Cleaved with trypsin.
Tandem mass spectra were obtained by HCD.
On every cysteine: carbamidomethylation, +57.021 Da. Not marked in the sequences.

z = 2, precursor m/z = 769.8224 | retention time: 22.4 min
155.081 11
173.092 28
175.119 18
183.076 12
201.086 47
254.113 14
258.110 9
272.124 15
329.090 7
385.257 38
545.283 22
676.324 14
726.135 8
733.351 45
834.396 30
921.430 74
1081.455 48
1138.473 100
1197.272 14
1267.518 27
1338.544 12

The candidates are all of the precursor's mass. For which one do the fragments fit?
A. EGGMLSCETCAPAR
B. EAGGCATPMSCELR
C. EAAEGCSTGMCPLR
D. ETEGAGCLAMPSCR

EAAEGCSTGMCPLR (C). How many b and y ions match? 1 for A, 4 for B, 13 for C and 2 for D.

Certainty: confident
Marked peaks:
ion	m/z
y1+	175.119
y3+	385.257
y4+	545.283
y5+	676.324
y6+	733.351
y7+	834.396
y8+	921.430
y9+	1081.455
y10+	1138.473
y11+	1267.518
y12+	1338.544
b2+	201.086
b3+	272.124
b2-H2O+	183.076
b3-H2O+	254.113
a2+	173.092
int(AEG)	258.110